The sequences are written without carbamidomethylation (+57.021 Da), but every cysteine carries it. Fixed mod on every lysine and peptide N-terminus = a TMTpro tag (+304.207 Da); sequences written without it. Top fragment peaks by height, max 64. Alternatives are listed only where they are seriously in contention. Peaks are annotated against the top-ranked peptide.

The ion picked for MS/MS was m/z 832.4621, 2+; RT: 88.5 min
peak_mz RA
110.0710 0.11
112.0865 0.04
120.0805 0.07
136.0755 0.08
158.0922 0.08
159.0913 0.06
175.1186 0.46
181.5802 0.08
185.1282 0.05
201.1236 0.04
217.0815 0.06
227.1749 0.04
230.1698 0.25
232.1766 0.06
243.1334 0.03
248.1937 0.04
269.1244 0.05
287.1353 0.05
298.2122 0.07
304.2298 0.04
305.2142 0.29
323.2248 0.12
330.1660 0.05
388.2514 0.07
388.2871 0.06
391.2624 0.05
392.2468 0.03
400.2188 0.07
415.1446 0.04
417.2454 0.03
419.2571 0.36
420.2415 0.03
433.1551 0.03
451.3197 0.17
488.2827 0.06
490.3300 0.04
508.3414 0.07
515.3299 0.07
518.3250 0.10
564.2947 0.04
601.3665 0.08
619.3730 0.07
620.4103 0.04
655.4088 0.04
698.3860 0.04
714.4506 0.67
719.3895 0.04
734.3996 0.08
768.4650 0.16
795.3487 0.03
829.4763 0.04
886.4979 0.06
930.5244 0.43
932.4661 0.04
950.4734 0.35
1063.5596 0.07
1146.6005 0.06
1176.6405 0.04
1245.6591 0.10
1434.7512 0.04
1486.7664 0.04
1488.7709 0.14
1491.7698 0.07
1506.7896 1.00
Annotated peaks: 175.1186 y1, 417.2454 y3, 488.2827 y4, 601.3665 y5, 714.4506 y6, 829.4763 y7, 930.5244 y8, 1146.6005 y10, 1245.6591 y11, 419.2571 b1, 518.3250 b2, 619.3730 b3, 734.3996 b4, 950.4734 b6, 1063.5596 b7, 1176.6405 b8, 158.0922 y1-NH3, 287.1353 y2-NH3, 400.2188 y3-NH3, 932.4661 b6-H2O, 391.2624 a1, 490.3300 a2, 185.1282 internal-LA, 201.1236 internal-VT, 217.0815 internal-TD, 227.1749 internal-IL, 243.1334 internal-LE, 298.2122 internal-ILA, 330.1660 internal-TDI, 433.1551 internal-TDTD, 112.0865 imm(R-NH3), 305.2142 cleaved tag
Leading candidate: NVTDTDILALER, 99%
Calculated mass: 1662.9113 Da; Share of listed intensity explained: 55%; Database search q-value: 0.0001; Protein's organism: Mus musculus; Order not shown by the fragments: L10-E11

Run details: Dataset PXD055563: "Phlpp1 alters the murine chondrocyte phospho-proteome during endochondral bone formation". Sample from Mus musculus. Experimental condition: material: chondrocytes; extract: total protein (unenriched); fraction: 07. Cleaved with trypsin. Which instrument? Orbitrap Fusion Lumos.